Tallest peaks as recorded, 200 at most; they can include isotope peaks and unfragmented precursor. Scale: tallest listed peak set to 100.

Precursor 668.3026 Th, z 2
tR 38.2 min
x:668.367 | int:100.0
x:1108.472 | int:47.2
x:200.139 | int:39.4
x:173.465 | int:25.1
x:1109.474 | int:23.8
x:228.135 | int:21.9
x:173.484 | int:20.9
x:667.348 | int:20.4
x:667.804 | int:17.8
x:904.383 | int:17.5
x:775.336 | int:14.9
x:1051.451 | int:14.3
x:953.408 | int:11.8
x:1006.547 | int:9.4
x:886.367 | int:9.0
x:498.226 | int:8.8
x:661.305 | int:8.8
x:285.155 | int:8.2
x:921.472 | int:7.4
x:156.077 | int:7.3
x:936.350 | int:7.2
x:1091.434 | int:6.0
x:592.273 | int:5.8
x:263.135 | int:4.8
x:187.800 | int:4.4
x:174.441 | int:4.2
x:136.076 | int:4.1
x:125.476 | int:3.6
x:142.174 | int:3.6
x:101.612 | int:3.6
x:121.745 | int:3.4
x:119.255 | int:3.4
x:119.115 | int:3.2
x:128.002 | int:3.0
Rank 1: NLGFENYENVH
Posterior probability: 99%
Modified residues: none
Monoisotopic mass: 1334.5891 Da
Precursor error: +1.1 ppm
Explained intensity: 47%
Bond coverage: 7 of 10
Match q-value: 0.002
Protein match: Thioredoxin peroxidase (pmp20, B6K3I1)
Residues: 81-91
Protein's organism: Schizosaccharomyces japonicus
Precursor neutral mass: 1334.591 Da
Cleavage: one end was not made by the enzyme
Order not fixed by the main ion series: N1-L2, E8-V10
Fragment matches: 156.08: y1 | 498.23: y4 | 661.31: y5 | 775.34: y6 | 904.38: y7 | 1051.45: y8 | 1108.47: y9 | 228.14: b2 | 285.16: b3 | 886.37: y7-H2O | 1091.43: y9-NH3 | 200.14: a2 | 136.08: imm. Y | 1109.47: y9 isotope

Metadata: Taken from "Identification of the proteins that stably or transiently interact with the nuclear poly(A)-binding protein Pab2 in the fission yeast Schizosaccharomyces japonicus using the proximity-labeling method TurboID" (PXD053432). The sample was sourced from Schizosaccharomyces japonicus. The sample: material: vegetative cells; genotype: parental strain (untagged); treatment: no bait (parental control); extract: streptavidin enrichment of biotinylated proteins. Enzymatic digestion was performed using trypsin. Note that the data were acquired on Orbitrap Fusion with HCD fragmentation.